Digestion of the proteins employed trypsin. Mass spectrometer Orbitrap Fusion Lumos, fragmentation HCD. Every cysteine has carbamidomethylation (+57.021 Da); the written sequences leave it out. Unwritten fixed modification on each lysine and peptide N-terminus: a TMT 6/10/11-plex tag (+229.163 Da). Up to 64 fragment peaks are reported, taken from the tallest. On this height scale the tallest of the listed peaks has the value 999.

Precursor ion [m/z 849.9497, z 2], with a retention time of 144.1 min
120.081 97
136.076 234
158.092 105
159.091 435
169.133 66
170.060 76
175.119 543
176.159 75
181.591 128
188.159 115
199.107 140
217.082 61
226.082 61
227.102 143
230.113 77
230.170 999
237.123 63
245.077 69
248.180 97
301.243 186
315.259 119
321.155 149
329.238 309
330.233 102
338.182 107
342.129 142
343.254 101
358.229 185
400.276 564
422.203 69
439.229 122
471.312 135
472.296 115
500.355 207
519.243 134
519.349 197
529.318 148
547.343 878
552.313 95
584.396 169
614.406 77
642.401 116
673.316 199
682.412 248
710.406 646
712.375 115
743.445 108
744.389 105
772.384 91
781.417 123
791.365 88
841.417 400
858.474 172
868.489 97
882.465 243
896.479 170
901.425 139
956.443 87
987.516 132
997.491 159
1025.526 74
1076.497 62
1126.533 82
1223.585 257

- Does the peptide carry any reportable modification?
  Nope.

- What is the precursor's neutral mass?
  The m/z less the proton mass (1.00728), all multiplied by 2, is 1697.885 Da.

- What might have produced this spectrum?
  LEGLTDEINFYR
Confidence: 0.99

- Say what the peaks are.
  120.081 (immonium F); 136.076 (immonium Y); 158.092 (y1-NH3); 175.119 (y1); 230.170 (tag ion); 315.259 (a1); 321.155 (y2-NH3); 338.182 (y2); 343.254 (b1); 472.296 (b2); 529.318 (b3); 614.406 (a4); 642.401 (b4); 712.375 (y5); 743.445 (b5); 841.417 (y6); 858.474 (b6); 956.443 (y7); 987.516 (b7)
Apparently also in the isolation window: VAFYWEGNEPEDTTQITYR, charge 3, m/z 850.08; its peaks: 400.276 (b2); 439.229 (y3); 547.343 (b3); 552.313 (y4); 710.406 (b4); 781.417 (y6); 882.465 (y7); 896.479 (b5); 997.491 (y8); 1025.526 (b6); 1126.533 (y9); 1223.585 (y10)